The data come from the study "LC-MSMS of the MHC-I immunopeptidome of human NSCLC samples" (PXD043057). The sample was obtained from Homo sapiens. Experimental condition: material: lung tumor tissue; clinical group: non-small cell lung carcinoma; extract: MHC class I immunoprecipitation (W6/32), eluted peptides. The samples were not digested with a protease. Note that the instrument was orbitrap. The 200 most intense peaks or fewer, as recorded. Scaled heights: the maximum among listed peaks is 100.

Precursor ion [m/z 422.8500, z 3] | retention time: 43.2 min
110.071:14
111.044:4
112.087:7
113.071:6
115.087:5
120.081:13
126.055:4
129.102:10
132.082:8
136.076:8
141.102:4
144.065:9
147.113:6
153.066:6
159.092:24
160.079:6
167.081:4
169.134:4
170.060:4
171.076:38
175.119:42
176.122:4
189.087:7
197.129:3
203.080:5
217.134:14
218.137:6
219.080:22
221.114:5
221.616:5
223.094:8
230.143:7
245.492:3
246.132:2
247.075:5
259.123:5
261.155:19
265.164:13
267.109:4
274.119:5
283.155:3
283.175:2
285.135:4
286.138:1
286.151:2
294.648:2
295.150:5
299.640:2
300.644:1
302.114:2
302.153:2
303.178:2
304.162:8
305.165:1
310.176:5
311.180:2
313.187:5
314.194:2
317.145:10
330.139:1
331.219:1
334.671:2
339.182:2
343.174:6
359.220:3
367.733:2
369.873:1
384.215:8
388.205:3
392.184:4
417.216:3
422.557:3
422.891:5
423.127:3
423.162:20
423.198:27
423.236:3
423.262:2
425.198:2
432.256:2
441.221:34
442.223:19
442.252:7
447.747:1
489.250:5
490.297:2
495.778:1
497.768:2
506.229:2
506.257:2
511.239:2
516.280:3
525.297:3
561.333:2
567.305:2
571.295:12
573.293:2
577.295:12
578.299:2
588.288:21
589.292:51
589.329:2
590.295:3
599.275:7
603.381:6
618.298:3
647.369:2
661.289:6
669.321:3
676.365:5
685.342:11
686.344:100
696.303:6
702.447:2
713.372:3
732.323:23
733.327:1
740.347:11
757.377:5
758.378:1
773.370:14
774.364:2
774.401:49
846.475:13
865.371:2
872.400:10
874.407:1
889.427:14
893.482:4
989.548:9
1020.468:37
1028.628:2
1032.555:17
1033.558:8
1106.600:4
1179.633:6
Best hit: DMMDWEQRR (very strong)
Formula: C51H79N17O17S2
Calculated monoisotopic mass: 1265.5281 Da
Error: +0.0 ppm
Matched intensity: 23%
Cleavages seen: 6 of 8
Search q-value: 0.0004
Protein's organism: Homo sapiens
Observed mass: 1265.528 Da
Order not shown by the fragments: D1-M2, W5-E6
Assigned peaks: {"112.087": "imm. R-NH3", "159.092": "imm. W", "175.119": "y1", "176.122": "y1 isotope", "219.080": "a2", "230.143": "y3 2+", "247.075": "b2", "286.151": "y4-NH3 2+", "314.194": "y2-NH3", "331.219": "y2", "442.252": "y3-NH3", "571.295": "y4-NH3", "757.377": "y5-NH3", "758.378": "y5-NH3 isotope", "774.401": "y5", "872.400": "y6-NH3", "889.427": "y6", "1020.468": "y7"}